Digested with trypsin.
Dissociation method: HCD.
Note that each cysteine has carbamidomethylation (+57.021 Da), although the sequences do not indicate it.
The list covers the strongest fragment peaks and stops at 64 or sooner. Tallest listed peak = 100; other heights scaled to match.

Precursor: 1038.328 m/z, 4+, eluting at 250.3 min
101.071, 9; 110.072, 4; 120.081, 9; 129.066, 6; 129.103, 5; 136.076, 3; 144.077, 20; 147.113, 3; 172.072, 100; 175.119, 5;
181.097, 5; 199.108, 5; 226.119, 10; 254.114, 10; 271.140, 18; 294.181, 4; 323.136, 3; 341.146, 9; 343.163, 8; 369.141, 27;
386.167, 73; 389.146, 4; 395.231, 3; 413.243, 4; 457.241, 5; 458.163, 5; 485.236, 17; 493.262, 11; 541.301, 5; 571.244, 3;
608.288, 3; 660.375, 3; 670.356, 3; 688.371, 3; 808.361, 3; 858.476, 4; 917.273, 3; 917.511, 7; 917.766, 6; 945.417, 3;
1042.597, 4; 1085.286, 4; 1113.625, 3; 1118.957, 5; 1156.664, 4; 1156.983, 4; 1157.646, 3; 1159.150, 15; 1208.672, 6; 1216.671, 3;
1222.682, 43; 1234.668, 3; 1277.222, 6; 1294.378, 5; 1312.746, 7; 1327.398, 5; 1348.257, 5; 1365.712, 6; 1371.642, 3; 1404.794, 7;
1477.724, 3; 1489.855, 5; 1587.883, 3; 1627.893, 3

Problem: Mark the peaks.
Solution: 101.071 [Q immonium] | 110.072 [H immonium] | 120.081 [F immonium] | 129.066 [int GA] | 129.103 [y1-H2O] | 144.077 [a1] | 147.113 [y1] | 172.072 [b1] | 181.097 [int PT-H2O] | 199.108 [int PT] | 254.114 [b2-NH3] | 271.140 [b2] | 369.141 [b3-NH3] | 386.167 [b3] | 413.243 [int PTLT] | 457.241 [a4] | 485.236 [b4] | 493.262 [y5] | 541.301 [int PTLTGA] | 608.288 [y6] | 808.361 [y8] | 917.511 [b18²⁺] | 945.417 [y9] | 1042.597 [y30³⁺] | 1085.286 [y32³⁺] | 1118.957 [y33³⁺] | 1156.664 [y34³⁺] | 1159.150 [y22²⁺] | 1208.672 [y23²⁺] | 1222.682 [y36³⁺] | 1234.668 [b24-NH3²⁺] | 1277.222 [y24²⁺] | 1312.746 [y25²⁺] | 1348.257 [y26²⁺] | 1404.794 [y27²⁺] | 1489.855 [y29²⁺]

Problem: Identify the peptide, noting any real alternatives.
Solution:
  (carb)-QVDVPTLTGAFGILAAHVPTLQVLRPGLVVVHAEDGTTSK (confidence 0.99)

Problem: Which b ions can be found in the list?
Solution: b1, b2, b3, b4 and b18.